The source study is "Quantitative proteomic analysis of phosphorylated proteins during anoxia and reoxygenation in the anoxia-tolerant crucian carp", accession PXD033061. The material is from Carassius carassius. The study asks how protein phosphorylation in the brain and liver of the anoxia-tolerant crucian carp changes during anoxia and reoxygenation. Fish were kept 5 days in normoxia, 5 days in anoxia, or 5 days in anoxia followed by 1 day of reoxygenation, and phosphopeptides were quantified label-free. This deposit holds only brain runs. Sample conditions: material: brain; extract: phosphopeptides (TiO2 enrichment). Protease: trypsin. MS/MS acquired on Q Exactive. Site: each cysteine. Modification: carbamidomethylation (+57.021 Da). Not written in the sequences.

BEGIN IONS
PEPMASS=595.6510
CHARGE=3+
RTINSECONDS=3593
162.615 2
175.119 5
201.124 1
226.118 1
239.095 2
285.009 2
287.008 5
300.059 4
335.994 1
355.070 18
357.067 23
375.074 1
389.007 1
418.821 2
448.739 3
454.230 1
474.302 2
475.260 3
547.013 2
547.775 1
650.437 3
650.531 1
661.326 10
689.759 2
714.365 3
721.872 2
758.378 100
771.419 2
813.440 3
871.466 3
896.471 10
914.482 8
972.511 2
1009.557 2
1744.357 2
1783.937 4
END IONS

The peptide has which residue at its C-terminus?
Arginine (R).

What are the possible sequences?
DKVELEVTIPGEGKDR, 99%

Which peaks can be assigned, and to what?
175.119 y1, 201.124 int. VT, 226.118 b2-H2O, 448.739 b8-H2O(2+), 454.230 b4-H2O, 475.260 y4, 661.326 y6, 714.365 b6, 721.872 y13(2+), 758.378 y7, 771.419 y14(2+), 813.440 b7, 871.466 y8, 896.471 b8-H2O, 914.482 b8, 972.511 y9, 1009.557 b9-H2O

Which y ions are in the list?
y1, y4, y6, y7, y8, y9, y13 and y14.

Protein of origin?
Protein argonaute-2 (ago2, A0A6P6LU87, Carassius auratus), residues 124 to 139.